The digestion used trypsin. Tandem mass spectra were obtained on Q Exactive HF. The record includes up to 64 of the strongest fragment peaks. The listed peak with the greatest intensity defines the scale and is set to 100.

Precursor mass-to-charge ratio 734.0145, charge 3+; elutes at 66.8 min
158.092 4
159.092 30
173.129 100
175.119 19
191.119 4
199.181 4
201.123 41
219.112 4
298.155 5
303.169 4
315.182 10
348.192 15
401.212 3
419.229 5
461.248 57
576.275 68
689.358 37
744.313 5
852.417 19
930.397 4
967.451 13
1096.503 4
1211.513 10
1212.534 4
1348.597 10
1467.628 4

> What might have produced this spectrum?
SLFAWKQQDEDYIDGSAAR, 0.99

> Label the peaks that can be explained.
158.092 y1-NH3; 159.092 immonium W; 173.129 a2; 175.119 y1; 191.119 internal FA-CO; 201.123 b2; 219.112 internal FA; 315.182 internal WK; 348.192 b3; 419.229 b4; 461.248 y5; 576.275 y6; 689.358 y7; 852.417 y8; 967.451 y9; 1096.503 y10; 1211.513 y11; 1467.628 y13

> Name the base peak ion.
m/z 173.129 is assigned as a2, that is, the first 2 residues (SL), charge 1+, minus CO.

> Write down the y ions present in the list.
y1, y5, y6, y7, y8, y9, y10, y11 and y13.

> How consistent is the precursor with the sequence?
The m/z calculates to 734.0150, so the error is -0.7 ppm.